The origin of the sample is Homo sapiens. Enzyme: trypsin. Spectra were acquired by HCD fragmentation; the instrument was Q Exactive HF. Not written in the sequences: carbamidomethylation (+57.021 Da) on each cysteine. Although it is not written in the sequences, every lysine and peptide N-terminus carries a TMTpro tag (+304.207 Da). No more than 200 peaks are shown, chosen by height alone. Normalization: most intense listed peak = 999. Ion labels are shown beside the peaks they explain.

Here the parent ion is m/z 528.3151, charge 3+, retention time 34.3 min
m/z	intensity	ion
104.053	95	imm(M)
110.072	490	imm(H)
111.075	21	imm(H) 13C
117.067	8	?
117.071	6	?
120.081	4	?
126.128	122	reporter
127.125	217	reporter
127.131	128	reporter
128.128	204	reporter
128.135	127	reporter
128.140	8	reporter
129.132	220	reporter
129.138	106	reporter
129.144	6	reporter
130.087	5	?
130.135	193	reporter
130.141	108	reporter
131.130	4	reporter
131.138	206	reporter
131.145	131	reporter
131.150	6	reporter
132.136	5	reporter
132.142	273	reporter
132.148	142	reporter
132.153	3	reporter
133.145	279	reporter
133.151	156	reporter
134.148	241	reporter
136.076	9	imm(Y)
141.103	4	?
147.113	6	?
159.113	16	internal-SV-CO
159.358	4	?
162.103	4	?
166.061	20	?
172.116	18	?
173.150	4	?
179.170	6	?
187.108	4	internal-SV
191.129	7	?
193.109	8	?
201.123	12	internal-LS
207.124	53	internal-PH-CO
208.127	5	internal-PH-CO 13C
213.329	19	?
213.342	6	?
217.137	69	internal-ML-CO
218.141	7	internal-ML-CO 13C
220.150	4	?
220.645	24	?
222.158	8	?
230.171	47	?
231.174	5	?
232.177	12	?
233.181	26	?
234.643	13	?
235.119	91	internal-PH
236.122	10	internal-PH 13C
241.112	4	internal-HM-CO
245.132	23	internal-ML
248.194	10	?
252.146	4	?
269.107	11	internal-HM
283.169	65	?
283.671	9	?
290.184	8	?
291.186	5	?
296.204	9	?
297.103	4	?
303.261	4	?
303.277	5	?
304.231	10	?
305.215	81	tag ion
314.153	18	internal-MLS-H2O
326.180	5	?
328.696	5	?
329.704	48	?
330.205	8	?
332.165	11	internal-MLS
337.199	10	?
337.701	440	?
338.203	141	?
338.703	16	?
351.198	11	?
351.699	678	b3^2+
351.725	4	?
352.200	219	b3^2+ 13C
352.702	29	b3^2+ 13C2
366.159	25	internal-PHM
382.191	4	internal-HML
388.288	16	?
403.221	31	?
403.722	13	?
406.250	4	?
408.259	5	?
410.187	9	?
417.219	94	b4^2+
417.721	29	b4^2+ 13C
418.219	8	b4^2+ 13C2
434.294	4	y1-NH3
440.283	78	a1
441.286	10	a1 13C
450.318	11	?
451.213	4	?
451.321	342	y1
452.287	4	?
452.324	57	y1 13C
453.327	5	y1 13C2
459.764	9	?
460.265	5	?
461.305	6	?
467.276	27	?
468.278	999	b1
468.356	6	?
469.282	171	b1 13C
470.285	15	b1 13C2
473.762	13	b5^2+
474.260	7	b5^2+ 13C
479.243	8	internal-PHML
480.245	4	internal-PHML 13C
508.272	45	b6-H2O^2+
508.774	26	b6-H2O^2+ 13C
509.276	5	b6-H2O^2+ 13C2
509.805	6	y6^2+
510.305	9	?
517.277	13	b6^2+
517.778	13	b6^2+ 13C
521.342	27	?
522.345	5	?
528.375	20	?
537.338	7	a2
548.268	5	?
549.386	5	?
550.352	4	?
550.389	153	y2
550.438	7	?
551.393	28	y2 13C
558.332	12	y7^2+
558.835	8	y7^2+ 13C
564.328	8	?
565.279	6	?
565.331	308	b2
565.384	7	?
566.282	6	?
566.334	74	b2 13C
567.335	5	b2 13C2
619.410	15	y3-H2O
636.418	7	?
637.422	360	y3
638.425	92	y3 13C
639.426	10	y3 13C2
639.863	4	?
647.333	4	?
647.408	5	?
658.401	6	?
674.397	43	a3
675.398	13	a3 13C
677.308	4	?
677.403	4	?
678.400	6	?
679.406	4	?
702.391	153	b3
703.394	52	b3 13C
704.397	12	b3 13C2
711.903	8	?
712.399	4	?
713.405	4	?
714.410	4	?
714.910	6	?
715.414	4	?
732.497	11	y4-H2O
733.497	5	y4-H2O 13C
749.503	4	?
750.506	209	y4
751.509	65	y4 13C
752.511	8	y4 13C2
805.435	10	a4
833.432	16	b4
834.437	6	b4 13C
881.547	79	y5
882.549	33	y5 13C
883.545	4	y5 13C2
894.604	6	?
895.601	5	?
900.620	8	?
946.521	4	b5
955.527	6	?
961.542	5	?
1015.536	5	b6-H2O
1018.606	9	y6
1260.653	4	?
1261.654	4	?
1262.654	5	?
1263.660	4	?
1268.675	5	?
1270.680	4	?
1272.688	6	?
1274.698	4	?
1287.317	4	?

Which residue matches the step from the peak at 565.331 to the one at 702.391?
The two peaks differ by 137.060; this matches histidine (H), residue mass 137.059.

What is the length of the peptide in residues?
Length: 8 residues.

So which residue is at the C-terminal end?
Lysine, written K.

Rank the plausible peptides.
YPHMLSVK (0.99)

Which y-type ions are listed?
y1, y2, y3, y4, y5, y6 and y7.

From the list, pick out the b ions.
b1, b2, b3, b4, b5 and b6.

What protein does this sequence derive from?
U6 snRNA-associated Sm-like protein LSm2 (LSM2, Q9Y333), residues 51 to 58.